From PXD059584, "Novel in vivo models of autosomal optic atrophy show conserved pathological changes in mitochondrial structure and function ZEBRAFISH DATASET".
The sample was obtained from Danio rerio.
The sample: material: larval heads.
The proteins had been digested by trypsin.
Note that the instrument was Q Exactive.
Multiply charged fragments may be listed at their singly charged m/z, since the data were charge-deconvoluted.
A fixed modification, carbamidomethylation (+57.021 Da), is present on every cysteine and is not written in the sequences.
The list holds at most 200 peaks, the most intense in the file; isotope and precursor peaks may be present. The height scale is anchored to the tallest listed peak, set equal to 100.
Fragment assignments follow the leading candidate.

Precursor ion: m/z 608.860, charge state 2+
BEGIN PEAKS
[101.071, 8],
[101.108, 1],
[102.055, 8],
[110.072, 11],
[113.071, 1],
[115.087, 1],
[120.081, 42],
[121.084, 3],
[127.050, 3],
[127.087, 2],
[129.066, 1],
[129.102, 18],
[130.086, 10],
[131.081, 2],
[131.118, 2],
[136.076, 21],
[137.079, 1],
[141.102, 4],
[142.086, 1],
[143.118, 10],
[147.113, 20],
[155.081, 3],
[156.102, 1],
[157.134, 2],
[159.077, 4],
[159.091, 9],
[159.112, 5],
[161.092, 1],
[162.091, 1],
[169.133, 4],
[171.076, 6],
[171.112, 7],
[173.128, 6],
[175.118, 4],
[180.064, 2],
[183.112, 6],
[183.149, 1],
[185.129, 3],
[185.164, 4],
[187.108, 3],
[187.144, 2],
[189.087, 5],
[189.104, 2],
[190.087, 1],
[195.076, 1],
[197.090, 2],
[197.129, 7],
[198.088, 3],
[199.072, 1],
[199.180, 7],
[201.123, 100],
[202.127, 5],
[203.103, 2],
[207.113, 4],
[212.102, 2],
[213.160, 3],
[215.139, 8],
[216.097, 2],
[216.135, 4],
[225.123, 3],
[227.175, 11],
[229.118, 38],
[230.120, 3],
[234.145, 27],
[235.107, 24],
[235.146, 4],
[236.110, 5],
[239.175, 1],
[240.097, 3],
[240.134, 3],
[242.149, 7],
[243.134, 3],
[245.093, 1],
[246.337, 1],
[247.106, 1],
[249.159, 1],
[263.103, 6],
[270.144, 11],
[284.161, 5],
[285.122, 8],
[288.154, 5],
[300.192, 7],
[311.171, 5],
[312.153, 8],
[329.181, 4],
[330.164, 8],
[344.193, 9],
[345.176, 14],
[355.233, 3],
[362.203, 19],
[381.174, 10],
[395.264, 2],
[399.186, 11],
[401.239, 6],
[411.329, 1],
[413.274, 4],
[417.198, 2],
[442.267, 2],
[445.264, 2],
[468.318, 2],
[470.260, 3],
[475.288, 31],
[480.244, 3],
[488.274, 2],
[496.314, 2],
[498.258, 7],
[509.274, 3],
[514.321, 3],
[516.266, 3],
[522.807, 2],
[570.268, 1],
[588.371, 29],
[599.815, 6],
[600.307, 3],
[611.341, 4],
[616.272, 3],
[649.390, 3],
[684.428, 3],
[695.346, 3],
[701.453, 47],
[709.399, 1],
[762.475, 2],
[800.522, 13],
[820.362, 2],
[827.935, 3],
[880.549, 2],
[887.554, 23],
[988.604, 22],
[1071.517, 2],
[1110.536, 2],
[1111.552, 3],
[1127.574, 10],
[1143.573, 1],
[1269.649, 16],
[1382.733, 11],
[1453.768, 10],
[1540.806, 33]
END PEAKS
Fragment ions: 147.11 y1, 234.15 y2, 362.20 y3, 475.29 y4, 588.37 y5, 701.45 y6, 800.52 y7, 887.55 y8, 988.60 y9, 229.12 b2, 330.16 b3, 417.20 b4, 516.27 b5, 129.10 y1-H2O, 130.09 y1-NH3, 216.14 y2-H2O, 344.19 y3-H2O, 345.18 y3-NH3, 684.43 y6-NH3, 312.15 b3-H2O, 399.19 b4-H2O, 498.26 b5-H2O, 611.34 b6-H2O, 201.12 a2, 488.27 a5, 159.11 int(SV-CO), 161.09 int(TS-CO), 171.08 int(TS-H2O), 185.16 int(VL-CO), 187.11 int(SV), 187.14 int(LT-CO), 189.09 int(TS), 197.13 int(LT-H2O), 198.09 int(QS-H2O), 199.18 int(LI-CO), 213.16 int(VL), 215.14 int(LT), 216.10 int(QS), 227.18 int(LI), 242.15 int(LQ), 270.14 int(TSV-H2O), 288.15 int(TSV), 300.19 int(SVL), 311.17 int(LQS-H2O), 329.18 int(LQS), 355.23 int(ILQ), 401.24 int(LTSV), 413.27 int(SVLI), 442.27 int(ILQS), 468.32 int(LILQ), 101.07 immonium Q, 101.11 immonium K, 202.13 a2 M+1, 230.12 b2 M+1, 235.15 y2 M+1
Best hit: DLTSVLILQSK 0.99
Mods: none
Formula: C54H97N13O18
Calculated mass: 1215.7075 Da
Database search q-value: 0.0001
Species: Danio rerio
Order not fixed by the main ion series: D1-L2